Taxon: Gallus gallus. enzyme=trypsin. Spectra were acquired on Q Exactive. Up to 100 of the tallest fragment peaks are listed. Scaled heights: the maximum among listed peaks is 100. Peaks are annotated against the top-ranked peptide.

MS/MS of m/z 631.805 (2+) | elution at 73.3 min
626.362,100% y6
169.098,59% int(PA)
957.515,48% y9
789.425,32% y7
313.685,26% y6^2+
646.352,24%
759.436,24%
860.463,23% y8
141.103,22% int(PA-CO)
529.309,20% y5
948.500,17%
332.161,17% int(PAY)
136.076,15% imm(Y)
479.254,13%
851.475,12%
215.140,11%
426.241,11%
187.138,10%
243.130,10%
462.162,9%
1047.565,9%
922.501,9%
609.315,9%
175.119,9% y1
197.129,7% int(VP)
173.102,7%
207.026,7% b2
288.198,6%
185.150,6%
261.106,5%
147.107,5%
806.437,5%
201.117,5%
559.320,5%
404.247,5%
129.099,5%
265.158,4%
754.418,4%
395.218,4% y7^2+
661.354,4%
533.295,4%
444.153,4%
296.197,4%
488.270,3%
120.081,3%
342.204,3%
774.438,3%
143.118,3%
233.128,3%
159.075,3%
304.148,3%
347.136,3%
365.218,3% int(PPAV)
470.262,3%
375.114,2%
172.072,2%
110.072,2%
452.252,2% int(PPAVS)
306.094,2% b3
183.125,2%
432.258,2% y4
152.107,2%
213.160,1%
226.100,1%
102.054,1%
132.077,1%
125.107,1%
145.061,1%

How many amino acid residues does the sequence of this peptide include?
12 residues.

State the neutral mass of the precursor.
1261.595 Da, from (m/z − 1.00728) × 2.

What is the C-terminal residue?
Arginine (R).

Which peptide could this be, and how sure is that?
C[+45.9877]GVPAYPPAVSR (confident)

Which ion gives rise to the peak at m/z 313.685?
Peak at m/z 313.685, assigned y6^2+: the last 6 residues (PPAVSR), charge 2+.

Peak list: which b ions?
b2 and b3.